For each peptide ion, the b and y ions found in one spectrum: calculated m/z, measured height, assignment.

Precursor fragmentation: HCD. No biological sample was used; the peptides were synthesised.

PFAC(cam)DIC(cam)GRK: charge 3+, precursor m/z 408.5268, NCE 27
147.113:3 y1; 245.128:17 b2; 260.637:13 y4(2+); 316.166:12 b3; 317.179:25 y5(2+)
360.235:29 y3; 374.692:2 y6(2+); 454.707:38 y7(2+); 476.196:10 b4; 490.226:70 y8(2+)
520.266:100 y4; 563.760:70 y9(2+); 591.223:53 b5; 633.350:18 y5; 704.307:2 b6
748.377:23 y6; 908.408:16 y7; 979.445:4 y8

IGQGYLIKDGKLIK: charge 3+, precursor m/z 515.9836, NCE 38
147.113:100 y1; 171.113:45 b2; 187.144:2 y3(2+); 260.197:67 y2; 279.702:3 y5(2+)
299.171:12 b3; 337.216:1 y6(2+); 356.193:6 b4; 373.281:30 y3; 401.263:12 y7(2+)
457.805:11 y8(2+); 501.376:8 y4; 514.347:20 y9(2+); 519.256:16 b5; 558.397:50 y5
587.335:29 b11(2+); 595.879:12 y10(2+); 624.390:34 y11(2+); 632.340:8 b6; 643.877:7 b12(2+)
673.424:55 y6; 688.419:9 y12(2+); 700.419:2 b13(2+); 716.930:62 y13(2+); 801.519:81 y7
914.603:60 y8; 1027.687:36 y9; 1173.663:10 b11; 1190.751:6 y10; 1247.772:21 y11
1286.747:7 b12

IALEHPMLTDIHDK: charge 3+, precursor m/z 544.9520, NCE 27
147.113:4 y1; 185.128:23 b2; 262.140:4 y2; 399.199:3 y3; 512.283:9 y4
535.271:12 y9(2+); 564.314:3 b5; 603.800:16 y10(2+); 627.310:2 y5; 668.322:8 y11(2+)
724.864:74 y12(2+); 728.357:5 y6; 760.382:100 y13(2+); 792.407:2 b7; 841.441:4 y7
972.482:2 y8; 1069.535:20 y9

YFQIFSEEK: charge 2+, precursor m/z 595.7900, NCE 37
147.113:35 y1; 276.155:40 y2; 311.139:43 b2; 320.153:3 y5(2+); 405.198:28 y3
439.198:26 b3; 492.230:98 y4; 552.282:1 b4; 639.298:100 y5; 752.383:52 y6
880.441:20 y7; 1027.510:11 y8

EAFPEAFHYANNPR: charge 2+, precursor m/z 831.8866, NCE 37
175.119:11 y1; 201.087:64 b2; 272.172:35 y2; 348.155:8 b3; 386.215:10 y3
436.212:29 y7(2+); 445.208:17 b4; 500.258:16 y4; 509.746:5 y8(2+); 545.265:10 y9(2+)
571.295:53 y5; 574.251:2 b5; 582.261:20 b10(2+); 609.786:7 y10(2+); 645.288:3 b6
658.313:23 y11(2+); 731.847:1 y12(2+); 734.358:100 y6; 792.356:1 b7; 871.417:82 y7
929.415:3 b8; 1018.485:41 y8; 1089.522:34 y9; 1218.565:20 y10; 1315.618:55 y11
1462.686:2 y12